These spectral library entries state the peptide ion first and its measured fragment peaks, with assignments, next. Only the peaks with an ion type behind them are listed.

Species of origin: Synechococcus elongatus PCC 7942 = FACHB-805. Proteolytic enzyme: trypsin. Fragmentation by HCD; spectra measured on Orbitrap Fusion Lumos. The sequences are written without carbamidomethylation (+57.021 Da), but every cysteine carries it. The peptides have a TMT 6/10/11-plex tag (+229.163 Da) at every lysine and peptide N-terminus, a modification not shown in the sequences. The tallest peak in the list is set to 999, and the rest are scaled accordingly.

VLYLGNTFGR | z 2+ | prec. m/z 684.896
mass=112.087, rel=57, annotation=Imm-R-NH3;
mass=120.081, rel=171, annotation=Imm-F;
mass=136.076, rel=30, annotation=Imm-Y;
mass=158.092, rel=67, annotation=y1-NH3;
mass=175.119, rel=170, annotation=y1;
mass=215.114, rel=75, annotation=y2-NH3;
mass=230.170, rel=999, annotation=intact tag;
mass=232.141, rel=37, annotation=y2;
mass=249.161, rel=19, annotation=int LY-CO;
mass=273.120, rel=31, annotation=int GNT;
mass=277.155, rel=32, annotation=int LY;
mass=301.244, rel=329, annotation=a1;
mass=329.239, rel=403, annotation=b1;
mass=362.183, rel=48, annotation=y3-NH3;
mass=379.210, rel=59, annotation=y3;
mass=386.203, rel=20, annotation=int LGNT;
mass=414.326, rel=29, annotation=a2;
mass=442.323, rel=219, annotation=b2;
mass=463.231, rel=24, annotation=y4-NH3;
mass=480.257, rel=34, annotation=y4;
mass=577.274, rel=58, annotation=y5-NH3;
mass=577.390, rel=25, annotation=a3;
mass=605.387, rel=221, annotation=b3;
mass=651.320, rel=108, annotation=y6;
mass=718.469, rel=94, annotation=b4;
mass=764.405, rel=120, annotation=y7;
mass=775.492, rel=105, annotation=b5;
mass=861.535, rel=26, annotation=a6;
mass=889.534, rel=115, annotation=b6;
mass=927.469, rel=194, annotation=y8;
mass=962.585, rel=23, annotation=a7;
mass=990.581, rel=74, annotation=b7;
mass=1040.552, rel=311, annotation=y9;
mass=1119.645, rel=18, annotation=b8-H2O;
mass=1137.659, rel=42, annotation=b8
Probability correct: 0.99

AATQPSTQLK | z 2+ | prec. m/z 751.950
mass=230.170, rel=999, annotation=intact tag;
mass=273.213, rel=157, annotation=a1;
mass=301.208, rel=260, annotation=b1;
mass=344.250, rel=105, annotation=a2;
mass=372.245, rel=266, annotation=b2;
mass=376.276, rel=323, annotation=y1;
mass=414.199, rel=36, annotation=int TQPS;
mass=445.299, rel=52, annotation=a3;
mass=451.779, rel=42, annotation=y6++;
mass=455.281, rel=45, annotation=b3-H2O;
mass=473.292, rel=261, annotation=b3;
mass=489.360, rel=190, annotation=y2;
mass=506.805, rel=26, annotation=y7-H2O++;
mass=527.284, rel=27, annotation=int PSTQL;
mass=557.326, rel=49, annotation=y8-H2O++;
mass=573.356, rel=159, annotation=a4;
mass=583.341, rel=71, annotation=b4-H2O;
mass=601.351, rel=538, annotation=b4;
mass=617.419, rel=94, annotation=y3;
mass=718.466, rel=129, annotation=y4;
mass=742.944, rel=127, annotation=precursor-H2O++;
mass=743.439, rel=170, annotation=precursor-NH3++;
mass=785.438, rel=56, annotation=b6;
mass=805.498, rel=85, annotation=y5;
mass=886.476, rel=60, annotation=b7;
mass=902.551, rel=829, annotation=y6;
mass=986.544, rel=26, annotation=a8;
mass=1013.585, rel=41, annotation=y7-NH3;
mass=1014.538, rel=93, annotation=b8;
mass=1030.611, rel=99, annotation=y7;
mass=1127.624, rel=82, annotation=b9;
mass=1131.659, rel=98, annotation=y8;
mass=1202.694, rel=140, annotation=y9
Probability correct: 0.99

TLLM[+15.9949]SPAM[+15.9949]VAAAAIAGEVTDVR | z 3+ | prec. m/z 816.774
mass=115.087, rel=130, annotation=int AA-CO;
mass=141.103, rel=132, annotation=int PA-CO;
mass=143.082, rel=105, annotation=int AA;
mass=143.118, rel=73, annotation=int VA-CO;
mass=157.133, rel=66, annotation=int AI-CO;
mass=158.093, rel=64, annotation=y1-NH3;
mass=169.097, rel=196, annotation=int PA;
mass=171.113, rel=75, annotation=int VA;
mass=173.129, rel=49, annotation=int VT-CO;
mass=175.119, rel=335, annotation=y1;
mass=185.093, rel=72, annotation=int SP;
mass=185.129, rel=65, annotation=int AI;
mass=201.123, rel=91, annotation=int VT;
mass=214.119, rel=130, annotation=int AAA;
mass=215.103, rel=53, annotation=int DV;
mass=219.117, rel=140, annotation=int M[+15.9949]V-CO;
mass=230.170, rel=135, annotation=intact tag;
mass=242.150, rel=88, annotation=int VAA;
mass=247.111, rel=62, annotation=int M[+15.9949]V;
mass=256.130, rel=102, annotation=int SPA;
mass=257.161, rel=72, annotation=y2-NH3;
mass=258.109, rel=63, annotation=int AGE;
mass=274.188, rel=999, annotation=y2;
mass=285.157, rel=70, annotation=int AAAA;
mass=316.133, rel=346, annotation=int PAM[+15.9949];
mass=316.150, rel=51, annotation=int VTD;
mass=318.148, rel=88, annotation=int AM[+15.9949]V;
mass=372.190, rel=54, annotation=y3-NH3;
mass=389.215, rel=72, annotation=y3;
mass=403.165, rel=140, annotation=int M[+15.9949]SPA;
mass=415.201, rel=94, annotation=y8-NH3++;
mass=444.303, rel=90, annotation=b2;
mass=486.238, rel=76, annotation=int PAM[+15.9949]VA;
mass=490.261, rel=93, annotation=y4;
mass=557.386, rel=227, annotation=b3;
mass=589.332, rel=268, annotation=y5;
mass=704.421, rel=385, annotation=b4;
mass=718.371, rel=88, annotation=y6;
mass=727.457, rel=107, annotation=b5-CH4SO;
mass=763.457, rel=57, annotation=a5;
mass=773.442, rel=136, annotation=b5-H2O;
mass=775.395, rel=779, annotation=y7;
mass=791.453, rel=853, annotation=b5;
mass=846.431, rel=758, annotation=y8;
mass=895.546, rel=57, annotation=b7-CH4SO;
mass=1030.554, rel=387, annotation=y10;
mass=1042.579, rel=52, annotation=b8-CH4SO;
mass=1101.590, rel=394, annotation=y11;
mass=1106.580, rel=236, annotation=b8;
mass=1172.627, rel=351, annotation=y12;
mass=1205.636, rel=70, annotation=b9;
mass=1243.663, rel=246, annotation=y13;
mass=1342.727, rel=70, annotation=y14
Probability correct: 0.99

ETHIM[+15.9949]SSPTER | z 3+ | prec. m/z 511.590
mass=110.071, rel=641, annotation=Imm-H;
mass=112.087, rel=136, annotation=Imm-R-NH3;
mass=158.092, rel=170, annotation=y1-NH3;
mass=175.119, rel=781, annotation=y1;
mass=230.170, rel=750, annotation=intact tag;
mass=299.164, rel=602, annotation=b3++;
mass=331.219, rel=78, annotation=a1;
mass=355.705, rel=152, annotation=b4++;
mass=359.213, rel=244, annotation=b1;
mass=405.210, rel=65, annotation=y3;
mass=429.223, rel=106, annotation=b5++;
mass=432.265, rel=131, annotation=a2;
mass=442.250, rel=73, annotation=b2-H2O;
mass=460.261, rel=602, annotation=b2;
mass=463.734, rel=76, annotation=b6-H2O++;
mass=485.235, rel=177, annotation=y4-NH3;
mass=490.258, rel=124, annotation=precursor-CH4SO+++;
mass=502.261, rel=261, annotation=y4;
mass=503.256, rel=73, annotation=y4 isotope;
mass=507.251, rel=64, annotation=b7-H2O++;
mass=569.325, rel=305, annotation=a3;
mass=579.307, rel=58, annotation=b3-H2O;
mass=589.294, rel=258, annotation=y5;
mass=597.320, rel=999, annotation=b3;
mass=676.326, rel=591, annotation=y6;
mass=710.402, rel=66, annotation=b4;
mass=759.363, rel=806, annotation=y7-CH4SO;
mass=805.349, rel=60, annotation=y7-H2O;
mass=823.361, rel=231, annotation=y7;
mass=872.447, rel=155, annotation=y8-CH4SO
Probability correct: 0.99

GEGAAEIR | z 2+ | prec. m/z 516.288
mass=112.087, rel=206, annotation=Imm-R-NH3;
mass=157.109, rel=33, annotation=y1-H2O;
mass=158.093, rel=227, annotation=y1-NH3;
mass=173.092, rel=23, annotation=int AE-CO;
mass=175.119, rel=984, annotation=y1;
mass=201.087, rel=63, annotation=int AE;
mass=230.171, rel=570, annotation=intact tag;
mass=259.197, rel=28, annotation=a1;
mass=271.177, rel=187, annotation=y2-NH3;
mass=287.192, rel=86, annotation=b1;
mass=288.203, rel=999, annotation=y2;
mass=388.240, rel=103, annotation=a2;
mass=416.235, rel=116, annotation=b2;
mass=417.246, rel=28, annotation=y3;
mass=473.256, rel=90, annotation=b3;
mass=488.281, rel=23, annotation=y4;
mass=507.282, rel=49, annotation=precursor-H2O++;
mass=544.293, rel=324, annotation=b4;
mass=559.320, rel=32, annotation=y5;
mass=587.336, rel=90, annotation=a5;
mass=615.330, rel=428, annotation=b5;
mass=716.378, rel=195, annotation=a6;
mass=744.372, rel=830, annotation=b6
Probability correct: 0.99